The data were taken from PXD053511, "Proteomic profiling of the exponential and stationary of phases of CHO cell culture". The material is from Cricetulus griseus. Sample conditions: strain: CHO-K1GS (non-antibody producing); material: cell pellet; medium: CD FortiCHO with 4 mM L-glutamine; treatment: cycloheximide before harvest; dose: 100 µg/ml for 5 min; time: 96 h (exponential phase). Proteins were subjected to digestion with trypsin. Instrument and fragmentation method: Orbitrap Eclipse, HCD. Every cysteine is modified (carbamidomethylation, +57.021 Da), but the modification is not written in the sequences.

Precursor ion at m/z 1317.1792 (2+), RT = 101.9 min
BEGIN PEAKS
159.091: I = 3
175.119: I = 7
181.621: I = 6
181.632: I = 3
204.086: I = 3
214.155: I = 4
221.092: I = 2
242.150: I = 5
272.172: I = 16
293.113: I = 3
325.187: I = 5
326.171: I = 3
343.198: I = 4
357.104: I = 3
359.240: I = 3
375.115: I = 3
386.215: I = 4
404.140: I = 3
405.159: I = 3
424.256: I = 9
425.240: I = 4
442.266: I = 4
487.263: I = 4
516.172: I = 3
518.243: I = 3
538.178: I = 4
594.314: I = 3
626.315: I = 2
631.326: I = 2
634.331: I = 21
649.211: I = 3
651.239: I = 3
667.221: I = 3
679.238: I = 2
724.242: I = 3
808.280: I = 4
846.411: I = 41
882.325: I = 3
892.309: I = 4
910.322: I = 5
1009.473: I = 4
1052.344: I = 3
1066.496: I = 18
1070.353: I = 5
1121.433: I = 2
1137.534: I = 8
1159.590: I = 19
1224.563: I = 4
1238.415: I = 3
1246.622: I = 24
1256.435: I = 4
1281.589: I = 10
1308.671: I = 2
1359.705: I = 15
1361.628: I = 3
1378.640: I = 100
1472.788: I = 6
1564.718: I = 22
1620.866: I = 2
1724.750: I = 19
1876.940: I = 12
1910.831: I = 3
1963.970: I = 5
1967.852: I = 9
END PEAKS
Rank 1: QITVIDSPCFIISPCNSSAALALR
Confidence in the match: 90%
Alternative assignments: none
Share of listed intensity explained: 27%
Backbone bonds with an ion: 11 of 23
Taxon: Cricetulus griseus
Precursor neutral mass: 2632.344 Da
Fragment annotation: 175.12 is y1+; 359.24 is y3+; 1159.59 is y11+; 1246.62 is y12+; 1359.71 is y13+; 1472.79 is y14+; 1876.94 is y17+; 1963.97 is y18+; 242.15 is b2+; 343.20 is b3+; 442.27 is b4+; 325.19 is b3-H2O+; 326.17 is b3-NH3+; 424.26 is b4-H2O+; 425.24 is b4-NH3+; 214.16 is a2+; 1308.67 is prec-NH3++; 405.16 is PCF internal; 518.24 is PCFI internal; 631.33 is PCFII internal
Probably co-isolated: DGSDYEGWCWPGSAGYPDFTNPR/2 at m/z 1317.54, with 272.17 is y2+; 375.12 is b4+; 386.22 is y3+; 487.26 is y4+; 538.18 is b5+; 634.33 is y5+; 667.22 is b6+; 724.24 is b7+; 846.41 is y7+; 910.32 is b8+; 1009.47 is y8+; 1066.50 is y9+; 1070.35 is b9+; 1137.53 is y10+; 1224.56 is y11+; 1256.44 is b10+; 1281.59 is y12+; 1378.64 is y13+; 1564.72 is y14+; 1724.75 is y15+; 1910.83 is y16+; 1967.85 is y17+